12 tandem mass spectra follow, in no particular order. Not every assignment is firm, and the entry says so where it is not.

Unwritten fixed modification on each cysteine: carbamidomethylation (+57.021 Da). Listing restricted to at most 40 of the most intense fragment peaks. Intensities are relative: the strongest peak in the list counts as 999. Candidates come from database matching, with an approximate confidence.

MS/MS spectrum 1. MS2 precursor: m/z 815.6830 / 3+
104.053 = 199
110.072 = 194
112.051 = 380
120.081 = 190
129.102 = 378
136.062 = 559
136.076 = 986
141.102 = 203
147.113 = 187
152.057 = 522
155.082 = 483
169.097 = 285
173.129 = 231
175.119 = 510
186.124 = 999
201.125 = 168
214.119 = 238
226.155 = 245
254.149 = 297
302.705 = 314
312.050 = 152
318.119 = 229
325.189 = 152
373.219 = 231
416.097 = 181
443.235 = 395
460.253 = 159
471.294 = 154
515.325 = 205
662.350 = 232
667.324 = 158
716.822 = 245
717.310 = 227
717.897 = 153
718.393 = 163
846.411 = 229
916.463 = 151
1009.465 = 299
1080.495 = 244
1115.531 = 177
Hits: unknown

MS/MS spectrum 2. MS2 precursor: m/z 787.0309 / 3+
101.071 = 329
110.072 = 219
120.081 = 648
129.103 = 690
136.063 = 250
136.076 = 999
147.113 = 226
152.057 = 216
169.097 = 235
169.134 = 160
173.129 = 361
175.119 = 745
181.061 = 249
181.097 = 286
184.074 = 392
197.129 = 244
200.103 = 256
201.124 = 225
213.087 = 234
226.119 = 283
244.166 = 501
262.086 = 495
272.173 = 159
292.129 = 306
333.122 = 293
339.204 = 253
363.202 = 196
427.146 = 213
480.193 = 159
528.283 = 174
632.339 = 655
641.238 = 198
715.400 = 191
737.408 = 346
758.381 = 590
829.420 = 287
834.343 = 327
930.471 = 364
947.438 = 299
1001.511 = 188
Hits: unidentified

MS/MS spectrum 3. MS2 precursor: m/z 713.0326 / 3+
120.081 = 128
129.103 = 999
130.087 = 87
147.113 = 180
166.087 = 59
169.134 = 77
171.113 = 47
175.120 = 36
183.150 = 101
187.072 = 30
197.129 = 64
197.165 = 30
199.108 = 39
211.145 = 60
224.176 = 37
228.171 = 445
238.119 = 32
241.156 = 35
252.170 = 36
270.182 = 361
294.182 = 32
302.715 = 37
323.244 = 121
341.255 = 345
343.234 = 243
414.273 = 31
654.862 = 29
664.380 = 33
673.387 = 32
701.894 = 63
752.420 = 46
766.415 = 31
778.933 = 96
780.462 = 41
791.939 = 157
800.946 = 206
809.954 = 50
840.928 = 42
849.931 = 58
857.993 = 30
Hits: unassigned

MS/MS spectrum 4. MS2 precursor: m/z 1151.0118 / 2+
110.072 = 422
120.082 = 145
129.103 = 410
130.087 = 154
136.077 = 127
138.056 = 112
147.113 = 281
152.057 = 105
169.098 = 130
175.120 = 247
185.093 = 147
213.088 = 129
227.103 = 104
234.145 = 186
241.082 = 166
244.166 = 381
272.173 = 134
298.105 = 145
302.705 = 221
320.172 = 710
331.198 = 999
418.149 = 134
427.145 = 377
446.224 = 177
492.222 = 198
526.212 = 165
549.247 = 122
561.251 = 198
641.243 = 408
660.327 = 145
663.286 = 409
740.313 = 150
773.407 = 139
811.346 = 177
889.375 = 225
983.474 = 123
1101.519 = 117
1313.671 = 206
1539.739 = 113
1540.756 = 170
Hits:
- S[+79.9663]LHGDGNPEPSLNELVDDPSK at M+1 (prob. 0.99)
Annotation: 331.198 is y3+; 320.172 is b3-H3PO4+; 110.072 is Imm-H; 129.103 is y1-H2O+; 663.286 is b7-H3PO4+; 147.113 is y1+; 889.375 is b9-H3PO4+; 1313.671 is y12+; 492.222 is b5-H3PO4+; 561.251 is y5+; 234.145 is y2+; 446.224 is y4+; 1540.756 is y14+ 13C; 130.087 is y1-NH3+; 185.093 is PS internal; 660.327 is y6+; 773.407 is y7+; 418.149 is b3+; 213.088 is DP internal; 549.247 is b6-H3PO4+; 1101.519 is p-H3PO4++; 1539.739 is y14+; 227.103 is PE internal

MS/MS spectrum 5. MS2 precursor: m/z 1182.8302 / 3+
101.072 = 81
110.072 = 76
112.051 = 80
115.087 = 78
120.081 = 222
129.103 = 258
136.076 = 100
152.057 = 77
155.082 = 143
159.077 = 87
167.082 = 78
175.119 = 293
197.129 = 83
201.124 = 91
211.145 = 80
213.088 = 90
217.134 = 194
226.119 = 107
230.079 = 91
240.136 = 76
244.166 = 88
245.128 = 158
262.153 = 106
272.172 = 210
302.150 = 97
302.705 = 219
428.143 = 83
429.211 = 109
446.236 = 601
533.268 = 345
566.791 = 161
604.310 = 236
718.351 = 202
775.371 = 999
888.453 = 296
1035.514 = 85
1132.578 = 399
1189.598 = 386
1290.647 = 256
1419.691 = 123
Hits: unassigned

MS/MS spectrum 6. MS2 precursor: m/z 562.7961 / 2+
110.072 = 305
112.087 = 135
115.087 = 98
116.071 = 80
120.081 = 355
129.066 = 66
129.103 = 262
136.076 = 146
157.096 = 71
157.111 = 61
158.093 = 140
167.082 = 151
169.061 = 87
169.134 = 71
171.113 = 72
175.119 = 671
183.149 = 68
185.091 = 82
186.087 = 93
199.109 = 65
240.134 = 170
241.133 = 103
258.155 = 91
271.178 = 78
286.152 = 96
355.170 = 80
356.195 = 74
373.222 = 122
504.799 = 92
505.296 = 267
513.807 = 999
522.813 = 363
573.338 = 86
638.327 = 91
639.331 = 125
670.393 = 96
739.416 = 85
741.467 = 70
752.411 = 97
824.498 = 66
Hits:
- RES[+79.9663]LSLALR (prob. 0.80)
- RESLS[+79.9663]LALR (prob. 0.15)
These differ only in where the modification sits.
Annotation, assuming the first: 513.807 is p-H3PO4++; 175.119 is y1+; 158.093 is y1-NH3+; 112.087 is Imm-R-NH3; 286.152 is b2+; 258.155 is a2+; 739.416 is b7-H3PO4+; 355.170 is b3-H3PO4+; 271.178 is y2-NH3+; 741.467 is y7-H3PO4+; 157.111 is y1-H2O+

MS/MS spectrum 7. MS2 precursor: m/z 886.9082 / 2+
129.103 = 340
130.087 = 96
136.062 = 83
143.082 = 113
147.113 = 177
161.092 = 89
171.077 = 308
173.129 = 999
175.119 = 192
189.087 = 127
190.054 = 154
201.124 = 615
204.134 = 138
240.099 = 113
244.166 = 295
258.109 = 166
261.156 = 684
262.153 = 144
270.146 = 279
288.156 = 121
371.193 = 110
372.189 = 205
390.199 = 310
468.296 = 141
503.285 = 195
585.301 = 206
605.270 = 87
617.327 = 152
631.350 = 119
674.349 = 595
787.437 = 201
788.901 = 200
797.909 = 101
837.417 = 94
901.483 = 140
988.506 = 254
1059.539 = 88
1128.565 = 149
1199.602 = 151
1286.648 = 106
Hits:
- SLSTSAS[+79.9663]ASNLGNLEGGK (prob. 0.98)
Annotation: 173.129 is a2+; 261.156 is y3+; 201.124 is b2+; 674.349 is y7+; 129.103 is y1-H2O+; 390.199 is y4+; 171.077 is ST-H2O internal; 270.146 is b3-H2O+; 988.506 is y10+; 372.189 is y4-H2O+; 787.437 is y8+; 503.285 is y5+; 147.113 is y1+; 617.327 is y6+; 1199.602 is y13-H3PO4+; 1128.565 is y12-H3PO4+; 901.483 is y9+; 204.134 is y2+; 189.087 is ST internal; 288.156 is b3+; 371.193 is b4-H2O+; 130.087 is y1-NH3+; 161.092 is ST-CO internal; 1059.539 is y11+

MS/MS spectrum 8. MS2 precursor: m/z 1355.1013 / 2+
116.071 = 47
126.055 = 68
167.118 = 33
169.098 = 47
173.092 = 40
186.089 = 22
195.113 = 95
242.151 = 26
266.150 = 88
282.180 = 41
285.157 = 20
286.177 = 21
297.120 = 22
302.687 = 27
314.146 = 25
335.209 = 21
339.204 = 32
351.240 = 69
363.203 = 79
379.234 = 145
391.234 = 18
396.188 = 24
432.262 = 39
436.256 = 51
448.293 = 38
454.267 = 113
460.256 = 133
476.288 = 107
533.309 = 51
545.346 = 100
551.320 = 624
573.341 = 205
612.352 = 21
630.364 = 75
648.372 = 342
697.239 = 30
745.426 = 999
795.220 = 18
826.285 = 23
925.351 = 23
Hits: no reliable match

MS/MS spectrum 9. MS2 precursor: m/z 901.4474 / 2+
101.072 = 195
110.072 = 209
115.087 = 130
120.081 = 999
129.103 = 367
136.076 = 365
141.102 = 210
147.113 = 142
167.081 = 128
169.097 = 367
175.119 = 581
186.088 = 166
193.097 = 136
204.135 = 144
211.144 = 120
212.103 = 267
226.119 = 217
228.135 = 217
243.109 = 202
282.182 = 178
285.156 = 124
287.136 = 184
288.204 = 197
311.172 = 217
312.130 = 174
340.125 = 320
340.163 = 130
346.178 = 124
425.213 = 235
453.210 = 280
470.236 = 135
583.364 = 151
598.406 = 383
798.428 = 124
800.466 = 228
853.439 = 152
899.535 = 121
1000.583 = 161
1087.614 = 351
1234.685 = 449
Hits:
- GGAGNIFSTVSDKLS[+79.9663]IR (prob. 0.90)
- GGAGNIFSTVS[+79.9663]DKLSIR (prob. 0.05)
These differ only in where the modification sits.
Annotation, assuming the first: 120.081 is Imm-F; 175.119 is y1+; 1234.685 is y11-H3PO4+; 598.406 is y5-H3PO4+; 1087.614 is y10-H3PO4+; 340.125 is b5-NH3+; 453.210 is b6-NH3+; 800.466 is y7-H3PO4+; 228.135 is NI internal; 243.109 is b4+; 288.204 is y2+; 186.088 is b3+; 1000.583 is y9-H3PO4+; 470.236 is b6+; 285.156 is GNI internal; 899.535 is y8-H3PO4+

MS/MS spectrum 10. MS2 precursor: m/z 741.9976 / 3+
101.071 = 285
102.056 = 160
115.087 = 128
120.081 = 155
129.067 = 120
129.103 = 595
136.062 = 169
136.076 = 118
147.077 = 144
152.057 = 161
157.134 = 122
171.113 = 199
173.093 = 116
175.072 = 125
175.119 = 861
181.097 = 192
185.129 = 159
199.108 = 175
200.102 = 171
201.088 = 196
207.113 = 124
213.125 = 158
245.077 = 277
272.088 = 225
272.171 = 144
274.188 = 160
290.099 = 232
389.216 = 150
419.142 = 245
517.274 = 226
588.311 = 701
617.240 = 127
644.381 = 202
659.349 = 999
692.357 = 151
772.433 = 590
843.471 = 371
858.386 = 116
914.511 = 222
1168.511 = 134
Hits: unknown

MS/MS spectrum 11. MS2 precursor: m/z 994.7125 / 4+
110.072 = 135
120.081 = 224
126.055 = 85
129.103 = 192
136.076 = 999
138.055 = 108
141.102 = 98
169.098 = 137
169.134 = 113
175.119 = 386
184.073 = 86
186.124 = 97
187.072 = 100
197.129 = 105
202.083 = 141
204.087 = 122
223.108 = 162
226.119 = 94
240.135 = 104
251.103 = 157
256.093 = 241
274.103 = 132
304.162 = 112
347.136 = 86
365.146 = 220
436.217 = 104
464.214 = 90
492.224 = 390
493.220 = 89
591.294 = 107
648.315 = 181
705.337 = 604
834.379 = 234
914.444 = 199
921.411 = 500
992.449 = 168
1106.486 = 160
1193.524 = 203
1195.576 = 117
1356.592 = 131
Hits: no confident match

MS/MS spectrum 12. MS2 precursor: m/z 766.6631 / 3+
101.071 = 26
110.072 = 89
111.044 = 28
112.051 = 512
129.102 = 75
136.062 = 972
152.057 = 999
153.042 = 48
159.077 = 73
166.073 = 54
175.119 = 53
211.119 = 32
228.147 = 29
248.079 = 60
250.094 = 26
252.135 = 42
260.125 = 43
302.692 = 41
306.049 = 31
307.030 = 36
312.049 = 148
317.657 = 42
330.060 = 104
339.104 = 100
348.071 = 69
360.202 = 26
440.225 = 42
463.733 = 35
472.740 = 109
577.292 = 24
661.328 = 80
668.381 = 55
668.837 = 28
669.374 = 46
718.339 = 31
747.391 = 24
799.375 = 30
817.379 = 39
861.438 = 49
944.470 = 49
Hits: unknown

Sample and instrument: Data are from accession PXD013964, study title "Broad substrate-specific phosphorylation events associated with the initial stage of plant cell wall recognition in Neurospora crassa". The biological material was derived from Neurospora crassa. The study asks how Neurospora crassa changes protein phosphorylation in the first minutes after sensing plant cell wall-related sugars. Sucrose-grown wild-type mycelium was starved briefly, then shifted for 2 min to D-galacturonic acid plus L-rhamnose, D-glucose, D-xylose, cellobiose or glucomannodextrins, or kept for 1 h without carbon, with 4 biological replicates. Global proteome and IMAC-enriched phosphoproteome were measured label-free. Mass spectrometer: Q Exactive.